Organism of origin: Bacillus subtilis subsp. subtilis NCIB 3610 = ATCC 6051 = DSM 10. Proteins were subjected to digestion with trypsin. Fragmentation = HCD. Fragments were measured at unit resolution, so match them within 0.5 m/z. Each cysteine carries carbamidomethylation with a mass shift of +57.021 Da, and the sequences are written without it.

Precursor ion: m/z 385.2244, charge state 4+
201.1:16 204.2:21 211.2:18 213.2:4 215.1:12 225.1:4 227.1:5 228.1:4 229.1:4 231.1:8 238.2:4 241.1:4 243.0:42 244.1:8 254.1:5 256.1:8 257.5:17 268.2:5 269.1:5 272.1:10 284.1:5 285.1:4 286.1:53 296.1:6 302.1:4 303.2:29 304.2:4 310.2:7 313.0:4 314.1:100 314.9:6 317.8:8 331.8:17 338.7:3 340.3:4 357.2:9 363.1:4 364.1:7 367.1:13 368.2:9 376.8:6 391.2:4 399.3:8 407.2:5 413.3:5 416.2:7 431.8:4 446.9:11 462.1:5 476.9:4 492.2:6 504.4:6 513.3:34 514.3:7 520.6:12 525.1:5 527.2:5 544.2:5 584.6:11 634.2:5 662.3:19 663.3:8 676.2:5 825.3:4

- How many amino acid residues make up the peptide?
  Number of residues: 14.

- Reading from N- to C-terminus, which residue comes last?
  Lysine, K.

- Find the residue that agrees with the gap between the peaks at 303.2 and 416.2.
  The interval measures 113.0 and matches leucine or isoleucine (L/I), residue mass 113.1.

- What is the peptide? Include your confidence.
  SIGIKPEHYPIVGK (prob. 0.99)

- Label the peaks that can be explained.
  201.1 b2, 204.2 y2, 257.5 y5++, 272.1 y7+++, 286.1 y3-NH3, 303.2 y3, 399.3 y4-NH3, 416.2 y4, 431.8 b8++, 446.9 y12+++, 513.3 y5, 514.3 y5 isotope, 520.6 y9++, 584.6 y10++

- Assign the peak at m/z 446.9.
  Peak m/z 446.9 -> y12+++: the last 12 residues (GIKPEHYPIVGK), charge 3+.